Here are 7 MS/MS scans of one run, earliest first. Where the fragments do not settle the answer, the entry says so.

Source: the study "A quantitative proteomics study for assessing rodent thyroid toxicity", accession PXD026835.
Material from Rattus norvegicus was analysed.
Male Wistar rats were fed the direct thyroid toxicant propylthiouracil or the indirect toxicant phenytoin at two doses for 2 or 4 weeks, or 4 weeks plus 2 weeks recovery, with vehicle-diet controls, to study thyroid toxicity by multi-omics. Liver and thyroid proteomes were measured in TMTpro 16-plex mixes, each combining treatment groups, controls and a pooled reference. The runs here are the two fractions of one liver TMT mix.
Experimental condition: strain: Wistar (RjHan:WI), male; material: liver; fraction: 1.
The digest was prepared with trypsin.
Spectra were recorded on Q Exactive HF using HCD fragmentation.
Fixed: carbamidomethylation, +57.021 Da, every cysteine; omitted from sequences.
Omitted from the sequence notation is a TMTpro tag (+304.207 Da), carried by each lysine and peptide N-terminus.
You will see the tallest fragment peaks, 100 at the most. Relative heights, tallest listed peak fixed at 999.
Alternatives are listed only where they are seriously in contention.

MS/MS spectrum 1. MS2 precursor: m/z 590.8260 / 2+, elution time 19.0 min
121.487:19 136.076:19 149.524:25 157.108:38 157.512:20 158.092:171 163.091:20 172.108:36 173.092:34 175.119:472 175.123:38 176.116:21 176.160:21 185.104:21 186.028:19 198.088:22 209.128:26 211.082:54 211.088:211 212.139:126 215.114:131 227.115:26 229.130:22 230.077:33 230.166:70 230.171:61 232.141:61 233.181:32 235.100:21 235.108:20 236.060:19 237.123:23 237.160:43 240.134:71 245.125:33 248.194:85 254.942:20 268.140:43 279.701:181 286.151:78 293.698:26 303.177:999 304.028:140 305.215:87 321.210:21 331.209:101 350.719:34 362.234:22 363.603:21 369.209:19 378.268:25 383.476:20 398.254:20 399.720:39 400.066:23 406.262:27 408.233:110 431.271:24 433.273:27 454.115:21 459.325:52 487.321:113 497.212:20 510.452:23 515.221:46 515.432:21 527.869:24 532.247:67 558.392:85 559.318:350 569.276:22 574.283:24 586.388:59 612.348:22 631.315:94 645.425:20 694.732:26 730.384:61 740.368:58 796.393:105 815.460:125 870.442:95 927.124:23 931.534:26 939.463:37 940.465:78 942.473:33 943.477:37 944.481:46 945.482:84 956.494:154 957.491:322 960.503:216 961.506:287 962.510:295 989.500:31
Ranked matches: unidentified
Precursor neutral mass: 1179.637 Da

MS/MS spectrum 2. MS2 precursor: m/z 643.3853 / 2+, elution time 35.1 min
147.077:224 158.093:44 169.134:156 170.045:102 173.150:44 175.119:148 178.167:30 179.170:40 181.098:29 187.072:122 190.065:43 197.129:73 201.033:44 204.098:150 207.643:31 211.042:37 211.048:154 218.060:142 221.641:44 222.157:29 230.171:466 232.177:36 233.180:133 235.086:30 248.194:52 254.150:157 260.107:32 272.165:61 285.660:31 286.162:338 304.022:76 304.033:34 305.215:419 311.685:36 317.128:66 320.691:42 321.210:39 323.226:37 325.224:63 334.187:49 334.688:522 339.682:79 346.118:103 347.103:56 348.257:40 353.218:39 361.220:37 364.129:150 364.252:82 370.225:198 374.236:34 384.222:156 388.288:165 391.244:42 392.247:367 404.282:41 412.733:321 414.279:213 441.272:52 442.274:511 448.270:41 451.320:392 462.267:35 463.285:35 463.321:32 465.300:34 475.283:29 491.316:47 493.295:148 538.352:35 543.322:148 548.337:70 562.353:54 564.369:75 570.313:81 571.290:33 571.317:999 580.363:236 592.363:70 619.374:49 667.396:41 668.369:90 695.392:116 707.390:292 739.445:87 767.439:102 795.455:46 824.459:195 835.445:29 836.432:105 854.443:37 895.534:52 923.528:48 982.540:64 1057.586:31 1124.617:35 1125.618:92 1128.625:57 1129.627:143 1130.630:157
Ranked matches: {"SVGASEK": "more likely than not, 75%"}
Precursor neutral mass: 1284.756 Da
Marked peaks: 305.215 cleaved tag, 364.252 a_1, 392.247 b_1, 451.320 y_1, 463.321 a_2, 491.316 b_2, 548.337 b_3, 562.353 y_2-H2O, 580.363 y_2, 619.374 b_4, 667.396 y_3, 795.455 y_5, 835.445 b_6

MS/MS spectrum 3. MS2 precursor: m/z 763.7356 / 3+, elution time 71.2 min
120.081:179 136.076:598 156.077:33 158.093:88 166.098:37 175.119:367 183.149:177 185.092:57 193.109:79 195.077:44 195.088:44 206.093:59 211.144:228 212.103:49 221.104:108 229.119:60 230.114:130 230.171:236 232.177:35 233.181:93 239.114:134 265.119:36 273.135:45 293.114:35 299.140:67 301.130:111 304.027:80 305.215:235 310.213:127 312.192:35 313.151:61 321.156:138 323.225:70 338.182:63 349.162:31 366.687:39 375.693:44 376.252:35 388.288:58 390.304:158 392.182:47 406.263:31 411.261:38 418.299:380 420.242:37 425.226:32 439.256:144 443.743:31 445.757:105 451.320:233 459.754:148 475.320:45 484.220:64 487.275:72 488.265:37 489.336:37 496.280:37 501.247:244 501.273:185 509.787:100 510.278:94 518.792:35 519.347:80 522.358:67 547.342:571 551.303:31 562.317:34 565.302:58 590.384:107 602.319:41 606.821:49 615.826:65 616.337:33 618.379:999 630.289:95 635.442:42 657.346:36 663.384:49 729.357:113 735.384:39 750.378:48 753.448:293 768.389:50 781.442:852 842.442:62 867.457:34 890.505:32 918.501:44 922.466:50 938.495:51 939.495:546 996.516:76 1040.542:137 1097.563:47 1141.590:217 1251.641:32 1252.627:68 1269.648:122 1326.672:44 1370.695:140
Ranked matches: unassigned
Precursor neutral mass: 2288.185 Da

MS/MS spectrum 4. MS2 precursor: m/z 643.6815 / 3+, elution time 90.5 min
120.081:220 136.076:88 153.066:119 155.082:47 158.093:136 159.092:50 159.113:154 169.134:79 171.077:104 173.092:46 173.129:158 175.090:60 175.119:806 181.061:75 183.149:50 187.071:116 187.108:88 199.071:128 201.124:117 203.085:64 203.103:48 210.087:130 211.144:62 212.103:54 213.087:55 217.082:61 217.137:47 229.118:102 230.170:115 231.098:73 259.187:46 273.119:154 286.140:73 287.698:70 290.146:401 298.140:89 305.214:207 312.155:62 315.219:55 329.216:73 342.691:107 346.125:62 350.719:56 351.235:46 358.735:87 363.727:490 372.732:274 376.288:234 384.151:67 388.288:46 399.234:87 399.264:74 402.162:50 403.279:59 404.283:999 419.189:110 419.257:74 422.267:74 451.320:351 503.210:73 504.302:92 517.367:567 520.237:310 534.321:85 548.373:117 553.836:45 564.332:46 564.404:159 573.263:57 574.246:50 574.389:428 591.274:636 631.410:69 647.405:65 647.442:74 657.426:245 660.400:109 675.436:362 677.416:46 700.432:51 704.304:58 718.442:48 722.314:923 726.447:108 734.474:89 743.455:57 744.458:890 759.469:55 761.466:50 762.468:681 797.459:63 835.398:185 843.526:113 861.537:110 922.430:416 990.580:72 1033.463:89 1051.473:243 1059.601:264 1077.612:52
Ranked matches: unknown
Precursor neutral mass: 1928.023 Da

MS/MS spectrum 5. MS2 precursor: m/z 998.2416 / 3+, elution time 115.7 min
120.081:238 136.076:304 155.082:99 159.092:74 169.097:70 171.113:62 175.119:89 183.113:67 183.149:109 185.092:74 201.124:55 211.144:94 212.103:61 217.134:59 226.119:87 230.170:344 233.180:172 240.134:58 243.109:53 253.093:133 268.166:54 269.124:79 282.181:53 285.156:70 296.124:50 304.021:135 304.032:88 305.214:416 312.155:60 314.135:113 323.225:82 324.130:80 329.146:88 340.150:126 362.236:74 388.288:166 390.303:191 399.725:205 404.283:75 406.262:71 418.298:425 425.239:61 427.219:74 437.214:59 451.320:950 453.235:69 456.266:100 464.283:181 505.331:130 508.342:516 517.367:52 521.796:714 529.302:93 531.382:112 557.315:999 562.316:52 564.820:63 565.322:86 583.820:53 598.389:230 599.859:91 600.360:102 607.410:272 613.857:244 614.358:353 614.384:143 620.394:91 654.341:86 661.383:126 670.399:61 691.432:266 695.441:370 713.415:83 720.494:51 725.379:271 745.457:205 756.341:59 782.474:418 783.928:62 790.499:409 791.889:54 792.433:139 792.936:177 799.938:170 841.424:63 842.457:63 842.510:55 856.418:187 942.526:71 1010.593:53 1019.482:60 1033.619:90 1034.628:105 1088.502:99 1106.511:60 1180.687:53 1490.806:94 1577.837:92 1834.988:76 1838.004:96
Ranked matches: no peptide assigned
Precursor neutral mass: 2991.703 Da

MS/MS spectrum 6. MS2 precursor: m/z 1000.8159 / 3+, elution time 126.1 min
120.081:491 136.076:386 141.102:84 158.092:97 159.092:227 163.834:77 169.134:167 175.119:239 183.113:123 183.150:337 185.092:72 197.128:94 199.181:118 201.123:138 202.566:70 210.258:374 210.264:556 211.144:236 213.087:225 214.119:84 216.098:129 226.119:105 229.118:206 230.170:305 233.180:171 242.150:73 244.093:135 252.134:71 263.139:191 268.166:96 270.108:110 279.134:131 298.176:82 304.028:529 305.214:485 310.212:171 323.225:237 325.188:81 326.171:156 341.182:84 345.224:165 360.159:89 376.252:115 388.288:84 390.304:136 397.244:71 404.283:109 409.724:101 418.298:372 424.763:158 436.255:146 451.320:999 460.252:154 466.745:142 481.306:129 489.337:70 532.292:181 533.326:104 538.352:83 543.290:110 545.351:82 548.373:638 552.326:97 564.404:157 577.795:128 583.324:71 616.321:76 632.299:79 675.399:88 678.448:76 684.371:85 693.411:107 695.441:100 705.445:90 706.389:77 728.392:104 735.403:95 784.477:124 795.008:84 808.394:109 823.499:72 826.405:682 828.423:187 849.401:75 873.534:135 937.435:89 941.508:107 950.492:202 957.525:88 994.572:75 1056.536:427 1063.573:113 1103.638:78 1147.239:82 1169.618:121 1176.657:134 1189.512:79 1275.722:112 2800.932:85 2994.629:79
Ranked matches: not identified
Precursor neutral mass: 2999.426 Da

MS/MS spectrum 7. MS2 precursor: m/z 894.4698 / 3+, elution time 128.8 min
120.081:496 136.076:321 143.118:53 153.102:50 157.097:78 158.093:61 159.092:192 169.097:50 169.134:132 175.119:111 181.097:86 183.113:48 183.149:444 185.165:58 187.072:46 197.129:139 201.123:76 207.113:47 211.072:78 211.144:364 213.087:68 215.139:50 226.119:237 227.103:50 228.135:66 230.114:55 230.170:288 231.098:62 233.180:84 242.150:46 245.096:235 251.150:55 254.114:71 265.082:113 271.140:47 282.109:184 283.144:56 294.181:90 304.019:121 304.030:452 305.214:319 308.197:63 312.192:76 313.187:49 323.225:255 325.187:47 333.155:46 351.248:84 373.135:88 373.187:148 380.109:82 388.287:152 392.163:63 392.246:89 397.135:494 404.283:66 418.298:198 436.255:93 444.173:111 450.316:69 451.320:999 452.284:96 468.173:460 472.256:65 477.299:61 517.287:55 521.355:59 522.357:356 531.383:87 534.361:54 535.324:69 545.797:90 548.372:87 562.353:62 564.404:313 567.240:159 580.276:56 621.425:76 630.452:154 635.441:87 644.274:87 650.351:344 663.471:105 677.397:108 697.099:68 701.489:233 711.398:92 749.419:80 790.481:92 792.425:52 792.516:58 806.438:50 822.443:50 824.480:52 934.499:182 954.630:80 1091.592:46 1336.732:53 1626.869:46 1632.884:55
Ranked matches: no peptide assigned
Precursor neutral mass: 2680.388 Da